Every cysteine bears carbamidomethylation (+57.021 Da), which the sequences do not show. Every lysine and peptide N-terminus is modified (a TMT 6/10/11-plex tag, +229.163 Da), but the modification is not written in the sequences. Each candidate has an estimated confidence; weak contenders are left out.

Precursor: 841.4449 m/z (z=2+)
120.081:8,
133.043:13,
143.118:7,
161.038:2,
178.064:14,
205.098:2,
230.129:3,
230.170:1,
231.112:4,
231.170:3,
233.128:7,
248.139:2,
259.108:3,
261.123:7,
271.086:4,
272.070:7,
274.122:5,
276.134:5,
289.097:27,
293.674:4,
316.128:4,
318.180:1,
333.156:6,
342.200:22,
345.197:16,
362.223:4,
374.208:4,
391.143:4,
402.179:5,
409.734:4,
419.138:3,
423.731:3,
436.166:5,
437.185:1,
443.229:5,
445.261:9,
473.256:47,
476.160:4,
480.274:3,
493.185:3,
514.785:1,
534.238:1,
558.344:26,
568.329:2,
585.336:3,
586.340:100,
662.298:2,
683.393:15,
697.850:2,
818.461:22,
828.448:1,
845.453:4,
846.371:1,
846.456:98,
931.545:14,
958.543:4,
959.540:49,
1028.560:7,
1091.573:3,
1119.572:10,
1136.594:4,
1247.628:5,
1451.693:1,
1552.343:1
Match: DQLPYICQFGIV
Chance of being right: 99%
Mods: only the fixed ones; Elemental formula: C75[13C]4H121N16[15N]O21S; Matched intensity: 80%; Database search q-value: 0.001; From protein: Tetranectin (CLEC3B, P05452); Position in protein: 191-202; Observed mass: 1680.875 Da; Order not shown by the fragments: F9-G10, I11-V12
Assignments: b3+ 586.34; b5+ 846.46; b6+ 959.54; b2+ 473.26; int CQ 289.10; a3+ 558.34; a5+ 818.46; b1+ 345.20; b4+ 683.39; a6+ 931.55; immonium C(cam) 133.04; b7+ 1119.57; a2+ 445.26; immonium F 120.08; int PY 261.12; int PY-CO 233.13; int QFG 333.16; int IC 274.12; int CQF 436.17; int QF 276.13; int ICQ 402.18; b8+ 1247.63; int LPY 374.21; int CQFG 493.19; a7+ 1091.57; y2+ 231.17; b3-H2O+ 568.33; int PYICQ 662.30; int QF-CO 248.14; int FG 205.10; intact tag 230.17; b5-H2O+ 828.45; int YIC 437.19; int PYIC 534.24; int FGI 318.18

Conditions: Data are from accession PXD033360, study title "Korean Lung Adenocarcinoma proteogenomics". This one is from Homo sapiens. The protease used was trypsin. Setup: Q Exactive, HCD.